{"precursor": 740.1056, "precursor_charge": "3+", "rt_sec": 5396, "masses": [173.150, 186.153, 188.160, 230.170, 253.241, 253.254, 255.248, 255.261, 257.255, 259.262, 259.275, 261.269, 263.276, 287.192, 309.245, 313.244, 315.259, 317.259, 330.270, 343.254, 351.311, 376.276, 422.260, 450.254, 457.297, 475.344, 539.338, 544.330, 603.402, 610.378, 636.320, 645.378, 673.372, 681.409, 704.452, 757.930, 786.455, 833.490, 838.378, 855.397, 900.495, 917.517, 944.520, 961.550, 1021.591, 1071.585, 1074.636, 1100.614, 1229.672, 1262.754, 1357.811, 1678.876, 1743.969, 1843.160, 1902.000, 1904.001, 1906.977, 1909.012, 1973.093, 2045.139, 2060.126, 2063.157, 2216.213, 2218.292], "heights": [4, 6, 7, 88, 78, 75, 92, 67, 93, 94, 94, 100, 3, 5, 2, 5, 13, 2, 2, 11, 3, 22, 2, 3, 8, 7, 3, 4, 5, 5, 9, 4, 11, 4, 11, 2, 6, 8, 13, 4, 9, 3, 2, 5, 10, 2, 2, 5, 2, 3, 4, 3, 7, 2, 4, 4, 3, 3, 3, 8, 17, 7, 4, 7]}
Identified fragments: 376.276 -> y1, 475.344 -> y2, 603.402 -> y3, 704.452 -> y4, 833.490 -> y5, 961.550 -> y6, 343.254 -> b1, 457.297 -> b2, 544.330 -> b3, 673.372 -> b4, 786.455 -> b5, 900.495 -> b6, 757.930 -> b9++, 1743.969 -> b11, 944.520 -> y6-NH3, 315.259 -> a1, 645.378 -> a4, 2218.292 -> parent, 230.170 -> cleaved tag
Putative IDs: {"[TMT6plex]-LNSELNK[TMT6plex]QETQVK[TMT6plex]": "very likely"}
PTMs: a TMT 6/10/11-plex tag on the N-terminus, a TMT 6/10/11-plex tag on K7 and a TMT 6/10/11-plex tag on K13
Chemical formula: C88[13C]12H171N22[15N]3O30
Monoisotopic mass: 2217.2937 Da
Matched intensity: 21%
Bond coverage: 12 of 12
Protein: MICOS complex subunit MIC60 (MGAL_10B032260, A0A8B6F587)
Precursor neutral mass: 2217.295 Da
Residues whose order the peaks leave open: none
Looks chimeric with: [TMT6plex]-GYADSDK[TMT6plex]PSGVAAYK[TMT6plex] (3+, m/z 739.41): 450.254 -> b2, 539.338 -> y2, 610.378 -> y3, 636.320 -> b4, 681.409 -> y4, 838.378 -> b6, 1021.591 -> y8

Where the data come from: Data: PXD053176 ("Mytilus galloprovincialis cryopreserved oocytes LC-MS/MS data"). The biological source of the sample is Mytilus galloprovincialis. Conditions of this sample: material: oocytes; multiplexed conditions: seawater control, DMSO 1.5 M, ethylene glycol 1.5 M, each cryoprotectant with flash freezing or monitored slow freezing; fraction: 5. Proteolysis: trypsin. Mass spectrometer: LTQ Orbitrap Elite.